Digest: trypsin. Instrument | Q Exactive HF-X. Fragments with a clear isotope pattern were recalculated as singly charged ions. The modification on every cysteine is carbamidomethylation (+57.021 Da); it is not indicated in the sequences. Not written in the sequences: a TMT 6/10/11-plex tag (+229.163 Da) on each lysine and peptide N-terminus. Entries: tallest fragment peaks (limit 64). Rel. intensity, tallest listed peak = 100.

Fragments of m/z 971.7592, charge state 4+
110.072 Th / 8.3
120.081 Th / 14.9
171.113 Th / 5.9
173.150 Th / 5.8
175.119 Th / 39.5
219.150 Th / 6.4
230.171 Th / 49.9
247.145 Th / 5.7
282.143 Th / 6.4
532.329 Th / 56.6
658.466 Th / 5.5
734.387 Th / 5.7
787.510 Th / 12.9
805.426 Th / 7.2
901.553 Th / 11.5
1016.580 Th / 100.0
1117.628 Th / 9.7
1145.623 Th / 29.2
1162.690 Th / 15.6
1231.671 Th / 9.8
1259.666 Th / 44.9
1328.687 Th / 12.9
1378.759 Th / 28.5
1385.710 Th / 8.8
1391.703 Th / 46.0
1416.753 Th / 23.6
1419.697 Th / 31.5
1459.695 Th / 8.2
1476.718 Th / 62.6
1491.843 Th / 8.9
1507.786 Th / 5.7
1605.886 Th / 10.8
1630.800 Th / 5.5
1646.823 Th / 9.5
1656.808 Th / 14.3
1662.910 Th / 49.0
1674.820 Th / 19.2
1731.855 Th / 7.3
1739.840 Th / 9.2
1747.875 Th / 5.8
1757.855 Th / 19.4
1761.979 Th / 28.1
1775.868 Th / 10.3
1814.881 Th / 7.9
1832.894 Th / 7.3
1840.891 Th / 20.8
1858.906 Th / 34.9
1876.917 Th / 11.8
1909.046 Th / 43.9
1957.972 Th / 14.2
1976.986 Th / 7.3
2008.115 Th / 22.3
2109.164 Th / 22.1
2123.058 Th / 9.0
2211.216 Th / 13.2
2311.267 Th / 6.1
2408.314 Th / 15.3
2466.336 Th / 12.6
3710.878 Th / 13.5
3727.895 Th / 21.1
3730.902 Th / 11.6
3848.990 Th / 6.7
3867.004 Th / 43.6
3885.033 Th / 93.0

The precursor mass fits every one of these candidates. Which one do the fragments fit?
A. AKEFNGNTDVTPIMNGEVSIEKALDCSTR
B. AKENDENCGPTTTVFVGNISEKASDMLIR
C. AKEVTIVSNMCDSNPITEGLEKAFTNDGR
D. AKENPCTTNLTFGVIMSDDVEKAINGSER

B: AKENDENCGPTTTVFVGNISEKASDMLIR. Matched b and y ions per candidate: 3 for A, 27 for B, 3 for C and 5 for D.

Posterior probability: 99%
Peak identities: b5 at 1016.580 | b9 at 1476.718 | y4 at 532.329 | intact tag at 230.171 | y13 at 1662.910 | a8 at 1391.703 | b7 at 1259.666 | y15 at 1909.046 | y1 at 175.119 | b13-H2O at 1858.906 | b8 at 1419.697 | b6 at 1145.623 | y10 at 1378.759 | y14 at 1761.979 | y16 at 2008.115 | y17 at 2109.164 | b12-H2O at 1757.855 | b11 at 1674.820 | y8 at 1162.690 | y20 at 2408.314 | imm F at 120.081 | b11-H2O at 1656.808 | b14-H2O at 1957.972 | b3 at 787.510 | b13 at 1876.917 | b4 at 901.553 | y12 at 1605.886 | b12 at 1775.868 | a7 at 1231.671 | a6 at 1117.628 | a11 at 1646.823 | b15 at 2123.058 | y11 at 1491.843 | b9-NH3 at 1459.695 | y7 at 805.426 | int. VF-CO at 219.150 | y19 at 2311.267 | a12 at 1747.875 | int. VF at 247.145 | y6 at 734.387 | b2 at 658.466